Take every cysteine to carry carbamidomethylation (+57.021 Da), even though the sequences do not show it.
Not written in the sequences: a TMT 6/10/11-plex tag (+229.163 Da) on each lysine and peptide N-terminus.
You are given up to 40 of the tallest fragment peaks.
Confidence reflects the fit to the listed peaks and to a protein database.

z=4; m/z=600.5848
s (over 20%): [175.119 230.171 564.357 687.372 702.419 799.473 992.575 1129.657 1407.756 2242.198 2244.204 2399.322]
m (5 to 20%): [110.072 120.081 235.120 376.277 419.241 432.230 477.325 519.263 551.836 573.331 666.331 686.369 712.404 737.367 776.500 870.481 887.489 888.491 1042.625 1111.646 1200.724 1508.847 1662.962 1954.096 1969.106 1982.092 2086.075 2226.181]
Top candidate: SDSFAPKTDSEKPFR (confidence 0.99)
Bond coverage: 8 of 14 | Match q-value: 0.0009 | Measured neutral mass: 2398.310 Da
Explained peaks: 2399.322 precursor, 230.171 intact tag, 992.575 y6, 175.119 y1, 1407.756 b9, 1662.962 y10, 432.230 b2, 776.500 y4, 666.331 b4, 120.081 immonium F, 737.367 b5, 519.263 b3, 419.241 y3

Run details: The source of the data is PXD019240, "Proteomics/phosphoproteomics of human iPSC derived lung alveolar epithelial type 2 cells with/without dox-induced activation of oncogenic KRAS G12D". Origin (species): Homo sapiens. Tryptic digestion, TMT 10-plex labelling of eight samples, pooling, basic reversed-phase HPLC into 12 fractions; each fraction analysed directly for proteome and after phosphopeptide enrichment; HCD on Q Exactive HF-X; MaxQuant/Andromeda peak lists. Recorded for this sample: strain: iPSC line with NKX2-1 GFP and SFTPC tdTomato reporters; material: iPSC-derived alveolar epithelial type 2 cells; genotype: doxycycline-inducible KRAS G12D in AAVS1; extract: whole proteome; tmt mix: doxycycline vs vehicle. Proteins were digested with trypsin. Note that the instrument was Q Exactive HF-X. Fragment m/z values are singly charged equivalents where a charge could be assigned, and as recorded otherwise.